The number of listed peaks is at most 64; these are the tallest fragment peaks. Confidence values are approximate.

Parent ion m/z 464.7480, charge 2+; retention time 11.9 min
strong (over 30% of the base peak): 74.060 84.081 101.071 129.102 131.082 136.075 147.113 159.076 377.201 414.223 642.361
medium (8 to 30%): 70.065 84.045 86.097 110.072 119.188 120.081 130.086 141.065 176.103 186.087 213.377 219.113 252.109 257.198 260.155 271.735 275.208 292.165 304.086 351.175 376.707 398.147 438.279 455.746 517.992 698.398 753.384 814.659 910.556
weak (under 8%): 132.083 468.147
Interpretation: TGQGFYKK
Estimated probability: 99%
Modifications: none | Elemental formula: C43H65N11O12 | Error: +0.0 ppm | Matched intensity: 75% | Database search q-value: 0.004 | Stretches of unproven order: G4-Y6
Ion assignments:
147.113: y1
275.208: y2
642.361: y5
414.223: y7++
159.076: b2
129.102: y1-H2O
130.086: y1-NH3
257.198: y2-H2O
377.201: y6-NH3++
141.065: b2-H2O
74.060: a1
131.082: a2
455.746: precursor-H2O++
186.087: GQ internal
292.165: YK internal
84.045: immonium Q-NH3
84.081: immonium K-NH3
101.071: immonium Q
120.081: immonium F
136.075: immonium Y
132.083: a2 M+1

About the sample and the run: The analysed material came from Maribacter sp. MAR_2009_72. The sample: strain: MAR_2009_72 (DSM 29384); material: cells; medium: HaHa_100V with 0.3 g/L casamino acids; treatment: galactose; dose: 2 g/L; time: harvest at OD600 0.25. Proteolysis was carried out with trypsin. The peptide ions were fragmented by HCD; the mass spectrometer was Q Exactive HF.